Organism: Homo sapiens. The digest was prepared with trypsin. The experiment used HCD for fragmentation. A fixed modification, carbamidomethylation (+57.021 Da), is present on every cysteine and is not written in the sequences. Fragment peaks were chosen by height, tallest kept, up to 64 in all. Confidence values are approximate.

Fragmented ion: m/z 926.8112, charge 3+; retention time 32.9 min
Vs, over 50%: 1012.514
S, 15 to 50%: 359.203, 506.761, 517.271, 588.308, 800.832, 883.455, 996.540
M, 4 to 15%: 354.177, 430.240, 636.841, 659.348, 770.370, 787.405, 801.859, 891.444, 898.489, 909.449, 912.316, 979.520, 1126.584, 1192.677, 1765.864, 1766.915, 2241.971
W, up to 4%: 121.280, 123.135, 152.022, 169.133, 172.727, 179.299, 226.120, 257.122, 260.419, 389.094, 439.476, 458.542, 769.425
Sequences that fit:
1. AALQQKENLPVSSDGNLPQQAASAPSR isolated at M+1 - 90%
Modifications: none | Calculated mass: 2776.4104 Da | Matched intensity: 78% | Neutral mass: 2777.412 Da (M+1 peak)
Peak identities: 226.120 [int(PQ)], 257.122 [int(QQ)], 354.177 [int(PQQ)], 359.203 [y3], 430.240 [y4], 506.761 [y10(2+)], 517.271 [y5], 588.308 [y6], 659.348 [y7], 769.425 [b7], 770.370 [y8-17], 787.405 [y8], 883.455 [b8], 891.444 [y18(2+)], 979.520 [b9-17], 996.540 [b9], 1012.514 [y10], 1192.677 [b11]